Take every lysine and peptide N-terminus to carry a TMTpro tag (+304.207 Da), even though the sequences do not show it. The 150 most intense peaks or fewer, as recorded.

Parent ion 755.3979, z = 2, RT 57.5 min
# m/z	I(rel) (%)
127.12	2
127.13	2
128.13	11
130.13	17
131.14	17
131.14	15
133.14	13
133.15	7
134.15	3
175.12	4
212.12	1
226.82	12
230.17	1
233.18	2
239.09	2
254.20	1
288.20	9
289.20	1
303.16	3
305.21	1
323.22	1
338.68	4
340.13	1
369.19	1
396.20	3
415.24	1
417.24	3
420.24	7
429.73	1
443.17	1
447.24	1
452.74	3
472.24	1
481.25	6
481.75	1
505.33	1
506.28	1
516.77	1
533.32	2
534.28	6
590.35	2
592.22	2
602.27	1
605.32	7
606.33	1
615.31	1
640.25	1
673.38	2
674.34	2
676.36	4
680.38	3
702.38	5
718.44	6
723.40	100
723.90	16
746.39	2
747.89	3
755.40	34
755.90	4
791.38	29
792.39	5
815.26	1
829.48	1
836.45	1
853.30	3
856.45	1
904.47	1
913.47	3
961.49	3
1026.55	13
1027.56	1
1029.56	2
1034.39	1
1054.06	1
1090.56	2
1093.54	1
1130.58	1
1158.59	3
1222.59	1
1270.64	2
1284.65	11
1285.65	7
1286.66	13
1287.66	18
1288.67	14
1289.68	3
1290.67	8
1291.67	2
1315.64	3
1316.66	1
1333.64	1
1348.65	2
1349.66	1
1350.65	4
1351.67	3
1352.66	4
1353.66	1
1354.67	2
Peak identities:
m/z 175.12: y1
m/z 288.20: y2
m/z 417.24: y3
m/z 674.34: y6
m/z 1090.56: y10
m/z 420.24: b1
m/z 533.32: b2
m/z 590.35: b3
m/z 836.45: b5
m/z 1093.54: b8
m/z 1222.59: b9
m/z 856.45: y8-CH4SO
m/z 913.47: y9-CH4SO
m/z 1026.55: y10-CH4SO
m/z 673.38: b4-CH4SO
m/z 829.48: b6-CH4SO
m/z 1029.56: b8-CH4SO
m/z 1158.59: b9-CH4SO
m/z 505.33: a2
m/z 723.40: prec-CH4SO^2
m/z 746.39: prec-H2O^2
m/z 755.40: prec^2
m/z 305.21: tag ion
m/z 127.12: reporter
m/z 127.13: reporter
m/z 128.13: reporter
m/z 130.13: reporter
m/z 131.14: reporter
m/z 131.14: reporter
m/z 133.14: reporter
m/z 133.15: reporter
m/z 134.15: reporter
m/z 289.20: y2 iso1
m/z 723.90: prec-CH4SO^2 iso1
m/z 755.90: prec^2 iso1
m/z 1027.56: y10-CH4SO iso1
Best hit: DLGM(ox)VGAEELR
How sure: 0.90
Chemical formula: C57[13C]7H109N15[15N]2O22S | Calculated monoisotopic mass: 1508.7829 Da | Intensity explained: 57% | Residues whose order the peaks leave open: M4-V5, G6-E8

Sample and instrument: The digesting enzyme was trypsin. Data were collected on Orbitrap Fusion Lumos.